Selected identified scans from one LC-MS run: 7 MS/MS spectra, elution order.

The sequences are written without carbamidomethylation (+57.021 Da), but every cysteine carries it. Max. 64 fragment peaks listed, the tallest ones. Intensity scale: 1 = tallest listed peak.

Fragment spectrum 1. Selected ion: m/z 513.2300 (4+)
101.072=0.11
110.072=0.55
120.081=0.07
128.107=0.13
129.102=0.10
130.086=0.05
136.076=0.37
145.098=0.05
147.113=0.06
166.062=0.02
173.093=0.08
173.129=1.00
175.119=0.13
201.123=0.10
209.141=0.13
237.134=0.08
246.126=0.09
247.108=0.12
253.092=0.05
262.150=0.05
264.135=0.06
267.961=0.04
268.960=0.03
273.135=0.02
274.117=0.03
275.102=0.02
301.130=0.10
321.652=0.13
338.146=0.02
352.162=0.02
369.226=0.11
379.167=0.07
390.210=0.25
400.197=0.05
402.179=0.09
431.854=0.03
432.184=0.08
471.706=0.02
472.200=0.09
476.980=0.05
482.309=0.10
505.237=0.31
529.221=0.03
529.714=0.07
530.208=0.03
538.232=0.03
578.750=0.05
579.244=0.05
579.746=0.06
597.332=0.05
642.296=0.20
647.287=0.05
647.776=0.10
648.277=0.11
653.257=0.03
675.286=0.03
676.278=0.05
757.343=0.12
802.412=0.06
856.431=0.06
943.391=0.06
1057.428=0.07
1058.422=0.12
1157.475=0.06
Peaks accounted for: 175.119 is y1 | 262.150 is y2 | 390.210 is y3 | 505.237 is y4 | 642.296 is y5 | 321.652 is y5^2+ | 379.167 is y6^2+ | 943.391 is y8 | 472.200 is y8^2+ | 1058.422 is y9 | 529.714 is y9^2+ | 1157.475 is y10 | 579.244 is y10^2+ | 647.776 is y11^2+ | 432.184 is y11^3+ | 201.123 is b2 | 647.287 is b11^2+ | 173.129 is a2 | 209.141 is HV-28 internal | 237.134 is HV internal | 253.092 is DH internal | 273.135 is YH-28 internal | 301.130 is YH internal | 352.162 is HVD internal | 400.197 is YHV internal | 402.179 is TYH internal | 101.072 is imm Q | 110.072 is imm H | 136.076 is imm Y | 579.746 is y10^2+ 13C | 648.277 is y11^2+ 13C
Best hit: SIQYTYHVDAN(deam)DHDQSR, 0.98
Source protein: Semenogelin-1 (SEMG1, P04279)
Species: Homo sapiens
Precursor neutral mass: 2048.891 Da
Residues the ladder does not order: S1-I2, Q3-Y6, A10-N11

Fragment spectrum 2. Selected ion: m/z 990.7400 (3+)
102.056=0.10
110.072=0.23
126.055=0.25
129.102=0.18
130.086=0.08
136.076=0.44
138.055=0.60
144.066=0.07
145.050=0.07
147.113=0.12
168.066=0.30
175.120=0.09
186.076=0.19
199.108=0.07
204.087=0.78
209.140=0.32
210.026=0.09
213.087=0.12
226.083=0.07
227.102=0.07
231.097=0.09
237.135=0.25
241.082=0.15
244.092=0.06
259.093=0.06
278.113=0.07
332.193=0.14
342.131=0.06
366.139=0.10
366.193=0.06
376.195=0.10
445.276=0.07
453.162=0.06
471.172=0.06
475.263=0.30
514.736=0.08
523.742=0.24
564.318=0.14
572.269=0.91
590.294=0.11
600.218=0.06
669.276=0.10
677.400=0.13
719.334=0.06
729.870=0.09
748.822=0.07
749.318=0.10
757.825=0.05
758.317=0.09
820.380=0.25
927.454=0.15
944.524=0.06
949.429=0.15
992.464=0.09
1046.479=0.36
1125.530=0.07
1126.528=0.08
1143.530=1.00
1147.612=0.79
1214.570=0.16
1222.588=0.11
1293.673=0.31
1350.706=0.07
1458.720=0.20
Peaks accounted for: 175.120 is y1 | 376.195 is y3 | 475.263 is y4 | 590.294 is y5 | 719.334 is y6 | 820.380 is y7 | 949.429 is y8 | 1046.479 is y9 | 523.742 is y9^2+ | 1143.530 is y10 | 572.269 is y10^2+ | 1214.570 is y11 | 259.093 is b2 | 514.736 is y9-18^2+ | 1125.530 is y10-18 | 241.082 is b2-18 | 471.172 is b4-18 | 600.218 is b5-18 | 102.056 is a1 | 231.097 is a2 | 199.108 is PE-28 internal | 226.083 is EN-18 internal | 227.102 is PE internal | 244.092 is EN internal | 278.113 is NY internal | 669.276 is PPETED internal | 136.076 is imm Y | 1126.528 is y10-18 13C
Best hit: EEETENNDSETAENYAPPETEDVSNR selected as M+1, 0.85
Source protein: Sperm acrosome membrane-associated protein 1 (SPACA1, Q9HBV2)
Species: Homo sapiens
Precursor neutral mass: 2969.198 Da (M+1 peak)
Residues the ladder does not order: E3-Y15, S24-N25

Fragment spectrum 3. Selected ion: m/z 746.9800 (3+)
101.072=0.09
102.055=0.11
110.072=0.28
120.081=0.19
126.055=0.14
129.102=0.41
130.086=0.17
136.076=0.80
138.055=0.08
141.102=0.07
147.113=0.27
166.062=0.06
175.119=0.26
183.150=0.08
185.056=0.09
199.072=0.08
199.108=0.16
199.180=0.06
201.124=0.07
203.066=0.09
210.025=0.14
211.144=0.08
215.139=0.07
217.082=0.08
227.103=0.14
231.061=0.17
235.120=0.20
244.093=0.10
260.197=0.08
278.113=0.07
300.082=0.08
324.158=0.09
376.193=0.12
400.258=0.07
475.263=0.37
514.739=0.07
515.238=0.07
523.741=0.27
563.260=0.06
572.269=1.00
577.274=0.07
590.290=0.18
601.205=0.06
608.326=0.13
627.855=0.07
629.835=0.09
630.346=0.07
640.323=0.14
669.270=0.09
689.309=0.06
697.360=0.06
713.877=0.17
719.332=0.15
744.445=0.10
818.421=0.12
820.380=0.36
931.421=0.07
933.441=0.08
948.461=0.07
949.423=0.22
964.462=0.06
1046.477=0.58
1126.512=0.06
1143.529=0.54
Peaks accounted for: 175.119 is y1 | 376.193 is y3 | 475.263 is y4 | 590.290 is y5 | 719.332 is y6 | 820.380 is y7 | 949.423 is y8 | 1046.477 is y9 | 523.741 is y9^2+ | 1143.529 is y10 | 572.269 is y10^2+ | 231.061 is b2 | 931.421 is y8-18 | 514.739 is y9-18^2+ | 1126.512 is y10-17 | 563.260 is y10-18^2+ | 300.082 is b3-18 | 601.205 is b6-18 | 203.066 is a2 | 199.072 is SE-18 internal | 199.108 is PE-28 internal | 217.082 is SE internal | 227.103 is PE internal | 244.093 is EN internal | 278.113 is NY internal | 324.158 is PPE internal | 669.270 is PPETED internal | 102.055 is imm E | 136.076 is imm Y | 515.238 is y9-18^2+ 13C
Best hit: N(deam)DSETAENYAPPETEDVSNR, 0.98
Source protein: Sperm acrosome membrane-associated protein 1 (SPACA1, Q9HBV2)
Species: Homo sapiens
Precursor neutral mass: 2237.918 Da
Residues the ladder does not order: N1-D2, S3-A10, S18-N19

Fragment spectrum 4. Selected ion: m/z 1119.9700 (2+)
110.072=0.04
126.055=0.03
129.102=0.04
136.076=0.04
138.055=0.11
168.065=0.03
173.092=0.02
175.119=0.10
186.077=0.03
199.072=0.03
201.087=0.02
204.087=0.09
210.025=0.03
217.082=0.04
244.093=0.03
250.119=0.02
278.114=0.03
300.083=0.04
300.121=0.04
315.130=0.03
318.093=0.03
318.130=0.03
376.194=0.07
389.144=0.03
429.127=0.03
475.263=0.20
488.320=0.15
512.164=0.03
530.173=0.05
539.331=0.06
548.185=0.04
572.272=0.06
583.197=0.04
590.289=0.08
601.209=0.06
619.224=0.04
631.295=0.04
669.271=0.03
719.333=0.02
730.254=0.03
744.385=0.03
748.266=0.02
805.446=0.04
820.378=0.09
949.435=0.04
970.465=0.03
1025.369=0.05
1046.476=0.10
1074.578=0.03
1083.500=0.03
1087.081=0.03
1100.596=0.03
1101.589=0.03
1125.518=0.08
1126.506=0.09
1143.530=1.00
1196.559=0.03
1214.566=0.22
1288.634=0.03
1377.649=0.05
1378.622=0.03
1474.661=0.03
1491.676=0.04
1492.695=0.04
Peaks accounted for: 175.119 is y1 | 376.194 is y3 | 475.263 is y4 | 590.289 is y5 | 719.333 is y6 | 820.378 is y7 | 949.435 is y8 | 1046.476 is y9 | 1143.530 is y10 | 572.272 is y10^2+ | 1214.566 is y11 | 1491.676 is y13 | 318.093 is b3 | 548.185 is b5 | 619.224 is b6 | 748.266 is b7 | 1025.369 is b9 | 1125.518 is y10-18 | 1126.506 is y10-17 | 1196.559 is y11-18 | 1474.661 is y13-17 | 300.083 is b3-18 | 429.127 is b4-18 | 530.173 is b5-18 | 601.209 is b6-18 | 730.254 is b7-18 | 173.092 is TA internal | 199.072 is SE-18 internal | 201.087 is AE internal | 217.082 is SE internal | 244.093 is EN internal | 250.119 is NY-28 internal | 278.114 is NY internal | 300.121 is SET-18 internal | 315.130 is AEN internal | 318.130 is SET internal | 669.271 is PPETED internal | 136.076 is imm Y
Best hit: N(deam)DSETAENYAPPETEDVSNR, 0.99
Source protein: Sperm acrosome membrane-associated protein 1 (SPACA1, Q9HBV2)
Species: Homo sapiens
Precursor neutral mass: 2237.925 Da
Residues the ladder does not order: N1-S3, E4-T5, N8-Y9, S18-N19

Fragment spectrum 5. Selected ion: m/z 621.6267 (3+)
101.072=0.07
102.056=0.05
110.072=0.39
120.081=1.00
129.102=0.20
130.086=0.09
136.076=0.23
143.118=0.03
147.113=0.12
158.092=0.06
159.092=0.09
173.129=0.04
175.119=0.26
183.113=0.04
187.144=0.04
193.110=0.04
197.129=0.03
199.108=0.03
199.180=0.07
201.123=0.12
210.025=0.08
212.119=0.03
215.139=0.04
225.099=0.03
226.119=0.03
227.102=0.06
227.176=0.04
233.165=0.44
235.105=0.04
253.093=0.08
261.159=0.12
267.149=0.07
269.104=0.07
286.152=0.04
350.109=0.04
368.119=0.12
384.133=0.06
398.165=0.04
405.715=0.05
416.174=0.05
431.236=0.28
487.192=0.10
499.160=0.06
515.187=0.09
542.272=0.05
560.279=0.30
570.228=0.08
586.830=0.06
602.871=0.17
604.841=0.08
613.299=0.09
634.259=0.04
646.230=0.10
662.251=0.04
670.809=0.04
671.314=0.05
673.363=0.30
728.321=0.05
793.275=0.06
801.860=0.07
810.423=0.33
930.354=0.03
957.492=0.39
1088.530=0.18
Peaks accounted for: 175.119 is y1 | 431.236 is y4 | 560.279 is y5 | 673.363 is y6 | 810.423 is y7 | 405.715 is y7^2+ | 957.492 is y8 | 1088.530 is y9 | 613.299 is y10^2+ | 670.809 is y11^2+ | 728.321 is y12^2+ | 801.860 is y13^2+ | 261.159 is b2 | 158.092 is y1-17 | 286.152 is y2-17 | 542.272 is y5-18 | 233.165 is a2 | 225.099 is DH-28 internal | 253.093 is DH internal | 269.104 is HM internal | 368.119 is DDH internal | 384.133 is DHM internal | 416.174 is HMF internal | 499.160 is DDHM internal | 515.187 is FDDH internal | 101.072 is imm Q | 102.056 is imm E | 110.072 is imm H | 120.081 is imm F | 671.314 is y11^2+ 13C
Best hit: IFFDDHMFHIEGAQR, 0.99
Source protein: Cytosolic 5'-nucleotidase 1B (NT5C1B, Q96P26)
Species: Homo sapiens
Precursor neutral mass: 1861.858 Da
Residues the ladder does not order: I1-F2, G12-Q14

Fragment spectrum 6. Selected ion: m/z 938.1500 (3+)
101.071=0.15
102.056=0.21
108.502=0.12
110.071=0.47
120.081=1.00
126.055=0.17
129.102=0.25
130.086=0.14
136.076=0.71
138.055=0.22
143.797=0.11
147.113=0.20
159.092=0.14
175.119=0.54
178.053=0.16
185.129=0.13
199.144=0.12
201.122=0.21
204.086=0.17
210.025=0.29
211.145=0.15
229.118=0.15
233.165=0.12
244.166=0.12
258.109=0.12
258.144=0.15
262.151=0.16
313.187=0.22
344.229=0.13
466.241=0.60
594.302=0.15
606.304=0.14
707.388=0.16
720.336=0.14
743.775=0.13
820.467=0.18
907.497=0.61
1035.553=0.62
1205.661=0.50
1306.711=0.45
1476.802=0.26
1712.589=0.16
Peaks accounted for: 175.119 is y1 | 262.151 is y2 | 466.241 is y4 | 594.302 is y5 | 707.388 is y6 | 820.467 is y7 | 907.497 is y8 | 1035.553 is y9 | 1205.661 is y11 | 1306.711 is y12 | 1476.802 is y14 | 720.336 is b7 | 201.122 is SL internal | 211.145 is PI internal | 258.109 is QE internal | 258.144 is SLG internal | 101.071 is imm Q | 102.056 is imm E | 110.071 is imm H | 120.081 is imm F
Best hit: APIHDADAQESSLGLTGLQSLLQGFSR selected as M+1, 0.90
Source protein: Dickkopf-like protein 1 (DKKL1, Q9UK85)
Species: Homo sapiens
Precursor neutral mass: 2811.428 Da (M+1 peak)
Residues the ladder does not order: A1-D7, A8-L13, G14-L15, G17-L18, G24-F25

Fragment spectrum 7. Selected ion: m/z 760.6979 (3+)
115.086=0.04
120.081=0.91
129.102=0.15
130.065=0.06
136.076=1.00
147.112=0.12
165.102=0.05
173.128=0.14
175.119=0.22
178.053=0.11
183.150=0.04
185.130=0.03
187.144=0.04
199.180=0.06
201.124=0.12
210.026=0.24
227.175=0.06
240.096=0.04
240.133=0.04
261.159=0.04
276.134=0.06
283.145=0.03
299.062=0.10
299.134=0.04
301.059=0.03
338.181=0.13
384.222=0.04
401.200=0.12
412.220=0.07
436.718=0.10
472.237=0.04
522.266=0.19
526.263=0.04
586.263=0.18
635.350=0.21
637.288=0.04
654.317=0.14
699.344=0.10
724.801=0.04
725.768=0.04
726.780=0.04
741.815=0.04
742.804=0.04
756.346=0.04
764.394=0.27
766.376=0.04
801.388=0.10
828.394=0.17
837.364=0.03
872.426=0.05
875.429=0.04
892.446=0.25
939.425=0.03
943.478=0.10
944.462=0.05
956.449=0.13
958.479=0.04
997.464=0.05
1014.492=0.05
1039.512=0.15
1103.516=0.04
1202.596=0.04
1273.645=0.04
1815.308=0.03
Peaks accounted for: 175.119 is y1 | 338.181 is y2 | 586.263 is y4 | 699.344 is y5 | 828.394 is y6 | 956.449 is y7 | 1103.516 is y8 | 299.134 is b3 | 412.220 is b4 | 526.263 is b5 | 654.317 is b6 | 801.388 is b7 | 872.426 is b8 | 943.478 is b9 | 1014.492 is b10 | 522.266 is y4-64 | 635.350 is y5-64 | 764.394 is y6-64 | 892.446 is y7-64 | 939.425 is y7-17 | 1039.512 is y17-18^2+ | 637.288 is b6-17 | 997.464 is b10-17 | 384.222 is a4 | 276.134 is QF internal | 472.237 is QELT internal | 120.081 is imm F | 136.076 is imm Y
Best hit: PSNINQFAAAYFQELTM(ox)YR, 0.99
Source protein: Calcium-binding tyrosine phosphorylation-regulated protein (CABYR, O75952)
Species: Homo sapiens
Precursor neutral mass: 2279.072 Da
Residues the ladder does not order: P1-N3, T16-M17

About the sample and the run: Species sampled: Homo sapiens. Sample conditions: material: ejaculated spermatozoa. Fragmentation was carried out by HCD.